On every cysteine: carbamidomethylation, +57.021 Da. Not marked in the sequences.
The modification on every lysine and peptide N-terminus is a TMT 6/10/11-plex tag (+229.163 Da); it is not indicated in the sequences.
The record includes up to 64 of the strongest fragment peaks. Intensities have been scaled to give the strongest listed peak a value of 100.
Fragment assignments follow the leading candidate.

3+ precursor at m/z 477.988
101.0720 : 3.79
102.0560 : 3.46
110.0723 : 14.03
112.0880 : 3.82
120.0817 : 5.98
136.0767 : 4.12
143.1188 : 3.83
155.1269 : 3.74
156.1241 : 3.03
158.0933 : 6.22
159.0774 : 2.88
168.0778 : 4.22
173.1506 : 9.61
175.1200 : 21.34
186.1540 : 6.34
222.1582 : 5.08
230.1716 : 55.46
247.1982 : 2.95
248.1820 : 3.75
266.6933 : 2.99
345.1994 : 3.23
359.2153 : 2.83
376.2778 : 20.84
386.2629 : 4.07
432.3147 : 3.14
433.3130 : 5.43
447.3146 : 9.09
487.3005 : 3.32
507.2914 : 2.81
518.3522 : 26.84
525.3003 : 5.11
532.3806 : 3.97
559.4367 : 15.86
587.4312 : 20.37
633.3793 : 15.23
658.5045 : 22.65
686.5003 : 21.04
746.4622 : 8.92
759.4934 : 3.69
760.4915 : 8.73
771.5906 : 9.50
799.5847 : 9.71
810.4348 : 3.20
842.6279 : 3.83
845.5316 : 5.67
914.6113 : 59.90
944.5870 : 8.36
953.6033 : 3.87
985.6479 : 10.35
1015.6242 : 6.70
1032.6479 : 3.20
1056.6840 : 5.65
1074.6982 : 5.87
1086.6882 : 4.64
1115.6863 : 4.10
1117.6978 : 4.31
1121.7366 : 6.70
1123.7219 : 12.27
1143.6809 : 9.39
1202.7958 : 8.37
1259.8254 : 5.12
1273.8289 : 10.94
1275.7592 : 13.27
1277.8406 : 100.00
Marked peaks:
  376.28 y1
  447.31 y2
  518.35 y3
  633.38 y4
  746.46 y5
  845.53 y6
  587.43 b1
  686.50 b2
  799.58 b3
  914.61 b4
  985.65 b5
  1056.68 b6
  559.44 a1
  658.50 a2
  771.59 a3
  230.17 tag ion
Candidate sequences:
1) KVIDAAK 0.99
PTMs: only the fixed ones | Chemical formula: C57[13C]12H121N12[15N]3O16 | Theoretical neutral mass: 1430.9429 Da | Intensity explained: 46% | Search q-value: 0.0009 | Source protein: Large ribosomal subunit protein bL20 (rplT, Q0KBZ0) | Organism: Cupriavidus necator | Neutral mass: 1430.942 Da | Order taken from the database: none

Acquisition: The sample under study is from Cupriavidus necator H16. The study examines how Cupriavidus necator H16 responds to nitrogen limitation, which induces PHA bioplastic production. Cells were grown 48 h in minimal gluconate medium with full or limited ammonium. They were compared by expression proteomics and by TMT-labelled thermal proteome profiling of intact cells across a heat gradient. Enzyme: trypsin. MS instrument: Q Exactive. Where isotope peaks gave a fragment's charge, it was converted to its singly charged m/z.